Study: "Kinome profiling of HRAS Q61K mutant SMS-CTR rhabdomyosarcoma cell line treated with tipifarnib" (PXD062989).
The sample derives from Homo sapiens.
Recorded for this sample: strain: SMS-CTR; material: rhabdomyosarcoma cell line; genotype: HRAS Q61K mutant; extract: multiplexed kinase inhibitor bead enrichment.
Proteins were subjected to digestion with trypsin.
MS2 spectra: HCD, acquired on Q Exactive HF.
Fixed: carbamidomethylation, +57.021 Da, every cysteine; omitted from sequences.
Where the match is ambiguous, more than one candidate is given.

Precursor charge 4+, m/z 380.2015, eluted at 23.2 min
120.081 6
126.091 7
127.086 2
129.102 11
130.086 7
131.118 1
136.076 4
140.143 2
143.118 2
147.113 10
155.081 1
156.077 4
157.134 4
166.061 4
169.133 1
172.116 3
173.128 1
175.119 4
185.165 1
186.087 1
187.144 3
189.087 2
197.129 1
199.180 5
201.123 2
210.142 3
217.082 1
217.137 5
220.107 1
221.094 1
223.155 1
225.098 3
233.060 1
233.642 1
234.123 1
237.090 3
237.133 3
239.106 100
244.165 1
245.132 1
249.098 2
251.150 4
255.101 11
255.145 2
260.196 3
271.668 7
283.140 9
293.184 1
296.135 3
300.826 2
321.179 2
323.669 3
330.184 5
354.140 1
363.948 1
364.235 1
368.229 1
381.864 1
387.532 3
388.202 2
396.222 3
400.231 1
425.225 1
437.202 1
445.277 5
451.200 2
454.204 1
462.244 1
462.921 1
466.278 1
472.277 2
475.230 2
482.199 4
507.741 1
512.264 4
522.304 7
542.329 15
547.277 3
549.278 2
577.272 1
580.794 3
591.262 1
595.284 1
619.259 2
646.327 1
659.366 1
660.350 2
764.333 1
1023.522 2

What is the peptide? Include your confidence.
MLLHSEQHPGQLK (99%)

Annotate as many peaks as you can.
542.329	y5
129.102	y1-H2O
147.113	y1
271.668	y5++
130.086	y1-NH3
445.277	y4
217.137	a2
512.264	y9++
387.532	y10+++
260.196	y2
580.794	y10++
1023.522	y9
425.225	y11+++
245.132	b2
462.921	y12+++

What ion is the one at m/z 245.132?
m/z 245.132 corresponds to b2, i.e. the first 2 residues (ML), charge 1+.

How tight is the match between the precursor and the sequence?
The calculated m/z equals 380.2028; accordingly, the error equals -3.4 ppm.

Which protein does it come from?
Pyrroline-5-carboxylate reductase 1, mitochondrial (PYCR1, P32322), residues 216 to 228.

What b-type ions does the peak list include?
b2.